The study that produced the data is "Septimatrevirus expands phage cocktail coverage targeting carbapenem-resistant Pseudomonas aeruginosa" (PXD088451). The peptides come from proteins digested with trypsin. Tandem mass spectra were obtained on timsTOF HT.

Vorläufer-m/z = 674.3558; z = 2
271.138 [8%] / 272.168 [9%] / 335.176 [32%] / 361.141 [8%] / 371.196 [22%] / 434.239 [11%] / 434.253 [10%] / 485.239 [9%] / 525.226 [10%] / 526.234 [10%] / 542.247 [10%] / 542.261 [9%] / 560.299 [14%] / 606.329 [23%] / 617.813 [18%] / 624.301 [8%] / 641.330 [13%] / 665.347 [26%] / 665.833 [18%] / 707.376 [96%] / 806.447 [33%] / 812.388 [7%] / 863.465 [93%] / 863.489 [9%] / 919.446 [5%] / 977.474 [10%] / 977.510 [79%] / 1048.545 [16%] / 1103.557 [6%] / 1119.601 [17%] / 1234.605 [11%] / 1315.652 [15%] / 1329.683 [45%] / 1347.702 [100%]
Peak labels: 335.176 is y3 | 434.239 is y4 | 606.329 is y6 | 707.376 is y7 | 806.447 is y8 | 863.465 is y9 | 977.510 is y10 | 1048.545 is y11 | 1119.601 is y12 | 560.299 is y12^2+ | 1234.605 is y13 | 617.813 is y13^2+ | 371.196 is b4 | 485.239 is b5 | 542.261 is b6 | 641.330 is b7 | 525.226 is b6-NH3 | 624.301 is b7-NH3 | 665.347 is precursor-H2O^2+ | 665.833 is precursor-NH3^2+ | 1347.702 is precursor
Proposed peptide: IDAANGVTTAVGMK (99%)
Calculated mass: 1346.6864 Da; Mass error: +7.9 ppm; Matched intensity: 81%; Bond coverage: 10 of 13; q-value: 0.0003